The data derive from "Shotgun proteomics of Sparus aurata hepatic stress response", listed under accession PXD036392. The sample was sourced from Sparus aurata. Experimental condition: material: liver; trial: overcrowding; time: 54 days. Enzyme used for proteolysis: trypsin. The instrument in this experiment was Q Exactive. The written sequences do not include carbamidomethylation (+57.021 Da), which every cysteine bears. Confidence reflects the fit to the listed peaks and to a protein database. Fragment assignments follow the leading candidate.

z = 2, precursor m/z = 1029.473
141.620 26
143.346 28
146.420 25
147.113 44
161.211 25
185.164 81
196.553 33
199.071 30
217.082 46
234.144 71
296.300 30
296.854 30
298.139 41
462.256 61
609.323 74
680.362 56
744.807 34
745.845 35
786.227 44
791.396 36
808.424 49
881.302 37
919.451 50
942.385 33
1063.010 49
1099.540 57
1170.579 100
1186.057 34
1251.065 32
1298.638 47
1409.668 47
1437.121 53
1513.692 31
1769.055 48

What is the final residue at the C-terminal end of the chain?
The residue is lysine (K).

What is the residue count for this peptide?
A total of 18 residues.

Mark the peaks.
147.113 = y1, 199.071 = b2-H2O, 217.082 = b2, 234.144 = y2, 298.139 = b3-H2O, 462.256 = y4, 609.323 = y5, 680.362 = y6, 791.396 = y7-NH3, 808.424 = y7, 919.451 = y8-NH3, 942.385 = b9-NH3, 1099.540 = y9, 1170.579 = y10, 1298.638 = y11, 1409.668 = y12-NH3

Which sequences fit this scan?
DTVDNSQQAYQQAFDISK, very high, 99%